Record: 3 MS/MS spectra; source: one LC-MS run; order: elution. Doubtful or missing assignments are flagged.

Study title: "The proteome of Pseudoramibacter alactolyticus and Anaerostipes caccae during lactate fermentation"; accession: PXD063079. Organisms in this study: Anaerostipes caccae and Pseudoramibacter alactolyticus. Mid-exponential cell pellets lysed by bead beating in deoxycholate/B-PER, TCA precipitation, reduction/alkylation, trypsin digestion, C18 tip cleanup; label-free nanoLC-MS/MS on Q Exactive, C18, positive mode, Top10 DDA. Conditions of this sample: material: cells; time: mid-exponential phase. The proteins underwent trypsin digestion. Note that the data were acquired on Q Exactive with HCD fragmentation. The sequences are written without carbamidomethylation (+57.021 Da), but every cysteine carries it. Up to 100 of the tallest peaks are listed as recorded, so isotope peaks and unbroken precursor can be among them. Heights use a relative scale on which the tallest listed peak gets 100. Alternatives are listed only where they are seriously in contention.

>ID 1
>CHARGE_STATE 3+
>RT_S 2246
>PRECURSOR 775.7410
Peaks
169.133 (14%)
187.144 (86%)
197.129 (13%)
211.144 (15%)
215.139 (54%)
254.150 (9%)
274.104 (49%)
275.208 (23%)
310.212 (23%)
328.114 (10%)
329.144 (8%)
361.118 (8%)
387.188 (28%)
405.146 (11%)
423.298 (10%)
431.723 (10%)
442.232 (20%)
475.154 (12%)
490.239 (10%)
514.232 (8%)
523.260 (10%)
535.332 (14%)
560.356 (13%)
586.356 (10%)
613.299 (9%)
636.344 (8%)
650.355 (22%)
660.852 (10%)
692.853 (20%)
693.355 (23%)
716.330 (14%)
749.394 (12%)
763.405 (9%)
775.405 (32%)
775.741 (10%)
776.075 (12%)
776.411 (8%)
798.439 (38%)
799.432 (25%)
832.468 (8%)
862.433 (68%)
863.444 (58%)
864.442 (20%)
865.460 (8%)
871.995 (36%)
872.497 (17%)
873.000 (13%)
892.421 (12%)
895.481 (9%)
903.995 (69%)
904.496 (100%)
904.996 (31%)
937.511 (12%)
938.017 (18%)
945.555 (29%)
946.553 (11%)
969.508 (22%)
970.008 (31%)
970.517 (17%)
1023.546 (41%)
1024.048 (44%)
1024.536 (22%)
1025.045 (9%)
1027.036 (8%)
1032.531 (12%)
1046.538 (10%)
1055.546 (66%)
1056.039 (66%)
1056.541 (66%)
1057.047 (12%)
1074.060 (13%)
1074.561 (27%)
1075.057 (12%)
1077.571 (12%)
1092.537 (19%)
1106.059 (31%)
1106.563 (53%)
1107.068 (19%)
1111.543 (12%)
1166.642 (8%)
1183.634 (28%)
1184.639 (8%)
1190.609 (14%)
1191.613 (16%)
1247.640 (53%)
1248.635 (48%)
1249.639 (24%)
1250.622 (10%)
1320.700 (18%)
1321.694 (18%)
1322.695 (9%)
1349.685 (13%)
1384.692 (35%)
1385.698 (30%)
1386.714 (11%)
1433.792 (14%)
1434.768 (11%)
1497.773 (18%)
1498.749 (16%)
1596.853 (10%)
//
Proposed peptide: LTGDMPLVLHGGTGIPDDM(ox)IKK selected as M+1
Chance of being right: 99%
Not ruled out: -
PTMs: oxidation on M19
Formula: C101H170N26O32S2
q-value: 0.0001
Source protein: Fructose-1,6-bisphosphate aldolase, class II (fba, B0MEJ1)
Precursor neutral mass: 2324.201 Da (M+1 peak)
Peaks accounted for:
m/z 904.496: y17++ 13C
m/z 187.144: a2
m/z 903.995: y17++
m/z 862.433: y7
m/z 1056.541: y20++ 13C2
m/z 1055.546: y20++
m/z 1056.039: y20++ 13C
m/z 863.444: y7 13C
m/z 215.139: b2
m/z 1247.640: y12
m/z 1106.563: y21++ 13C
m/z 274.104: int(TGD)
m/z 1248.635: y12 13C
m/z 1024.048: y20-CH4SO++ 13C
m/z 1023.546: y20-CH4SO++
m/z 798.439: y7-CH4SO
m/z 871.995: y17-CH4SO++
m/z 1384.692: y13
m/z 775.405: precursor+++
m/z 904.996: y17++ 13C2
m/z 1106.059: y21++
m/z 970.008: y18++ 13C
m/z 1385.698: y13 13C
m/z 387.188: b4
m/z 1183.634: y12-CH4SO
m/z 1074.561: y21-CH4SO++ 13C
m/z 1249.639: y12 13C2
m/z 310.212: int(PLV)
m/z 275.208: y2
m/z 693.355: y13++ 13C
m/z 650.355: y5
m/z 969.508: y18++
m/z 692.853: y13++
m/z 864.442: y7 13C2
m/z 1107.068: y21++ 13C2
m/z 1497.773: y14
m/z 1321.694: a14
m/z 1320.700: y13-CH4SO
m/z 938.017: y18-CH4SO++ 13C
m/z 970.517: y18++ 13C2
m/z 872.497: y17-CH4SO++ 13C
m/z 1191.613: b12
m/z 211.144: int(PL)
m/z 1190.609: y11
m/z 535.332: y4
m/z 716.330: int(PDDM(ox)IK)
m/z 873.000: y17-CH4SO++ 13C2
m/z 197.129: b2-H2O
m/z 560.356: int(PLVLH)
m/z 1349.685: b14
m/z 1074.060: y21-CH4SO++
m/z 937.511: y18-CH4SO++
m/z 1057.047: y20++ 13C3
m/z 1032.531: y9
m/z 749.394: y14++
m/z 776.075: precursor+++ 13C2
m/z 1077.571: b10
m/z 1075.057: y21-CH4SO++ 13C2
m/z 405.146: int(TGDM)
m/z 1596.853: y15
m/z 328.114: int(PDD)
m/z 423.298: int(PLVL)
m/z 431.723: y7++
m/z 660.852: y13-CH4SO++
m/z 775.741: precursor+++ 13C
m/z 586.356: y5-CH4SO
m/z 1046.538: y20-H2O++
m/z 1322.695: a14 13C
m/z 254.150: b3-H2O
m/z 895.481: y17-NH3++
m/z 1027.036: y19++
m/z 776.411: precursor+++ 13C3
m/z 1184.639: y12-CH4SO 13C

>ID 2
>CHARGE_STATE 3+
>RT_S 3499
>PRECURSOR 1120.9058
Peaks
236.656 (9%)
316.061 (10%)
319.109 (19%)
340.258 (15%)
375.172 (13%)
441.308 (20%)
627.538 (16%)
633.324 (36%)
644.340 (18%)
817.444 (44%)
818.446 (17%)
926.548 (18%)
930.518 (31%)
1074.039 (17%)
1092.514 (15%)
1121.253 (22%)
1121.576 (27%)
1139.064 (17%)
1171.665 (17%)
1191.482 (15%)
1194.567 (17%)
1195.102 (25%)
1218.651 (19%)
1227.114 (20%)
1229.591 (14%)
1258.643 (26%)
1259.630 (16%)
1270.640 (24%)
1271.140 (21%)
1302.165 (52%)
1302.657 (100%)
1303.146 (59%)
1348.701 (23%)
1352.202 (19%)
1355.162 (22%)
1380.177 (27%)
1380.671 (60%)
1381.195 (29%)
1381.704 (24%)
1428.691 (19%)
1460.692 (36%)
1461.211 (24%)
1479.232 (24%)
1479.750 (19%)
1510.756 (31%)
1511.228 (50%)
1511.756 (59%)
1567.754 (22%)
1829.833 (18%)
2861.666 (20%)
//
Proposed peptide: LIITCGVSGAIQ(deam)FVAGM(ox)DHSDQIIAINKDEK
Chance of being right: 75%
Not ruled out: -
Precursor neutral mass: 3359.696 Da
Peaks accounted for:
m/z 1302.657: y24++
m/z 1380.671: y26++
m/z 1511.228: y28++
m/z 817.444: y7
m/z 1460.692: y27++
m/z 633.324: y5
m/z 930.518: y8
m/z 1195.102: y21++
m/z 1479.232: y28-CH4SO++
m/z 1270.640: y24-CH4SO++
m/z 1567.754: y29++
m/z 1271.140: y24-CH4SO++ 13C
m/z 441.308: b4
m/z 319.109: int(TCG)
m/z 1428.691: y27-CH4SO++
m/z 1171.665: y10
m/z 818.446: y7 13C
m/z 1074.039: y19++
m/z 340.258: b3
m/z 375.172: int(ITC)

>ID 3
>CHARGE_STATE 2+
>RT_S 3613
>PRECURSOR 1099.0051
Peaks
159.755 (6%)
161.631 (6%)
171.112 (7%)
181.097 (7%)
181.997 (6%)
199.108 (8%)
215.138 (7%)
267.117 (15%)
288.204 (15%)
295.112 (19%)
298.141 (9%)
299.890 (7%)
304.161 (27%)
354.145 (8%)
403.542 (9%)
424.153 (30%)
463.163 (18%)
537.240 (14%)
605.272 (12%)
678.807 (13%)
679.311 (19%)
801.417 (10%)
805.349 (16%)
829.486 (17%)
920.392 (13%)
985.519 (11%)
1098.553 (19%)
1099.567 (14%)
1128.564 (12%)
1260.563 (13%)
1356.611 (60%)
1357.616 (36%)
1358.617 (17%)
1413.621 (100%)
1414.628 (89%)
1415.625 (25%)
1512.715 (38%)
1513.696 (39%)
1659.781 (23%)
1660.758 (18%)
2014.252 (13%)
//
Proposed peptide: MYELFVGPPELDAEWDER selected as M+1
Chance of being right: 99%
Not ruled out: -
PTMs: none
Formula: C100H142N22O32S
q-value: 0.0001
Source protein: Leucine--tRNA ligase (leuS, B0MC69)
Precursor neutral mass: 2195.996 Da (M+1 peak)
Peaks accounted for:
m/z 1413.621: y12
m/z 1414.628: y12 13C
m/z 1356.611: y11
m/z 1512.715: y13
m/z 1357.616: y11 13C
m/z 424.153: b3
m/z 304.161: y2
m/z 1415.625: y12 13C2
m/z 1659.781: y14
m/z 679.311: y11++ 13C
m/z 295.112: b2
m/z 1358.617: y11 13C2
m/z 805.349: y6
m/z 267.117: a2
m/z 537.240: b4
m/z 920.392: y7
m/z 678.807: y11++
m/z 605.272: y4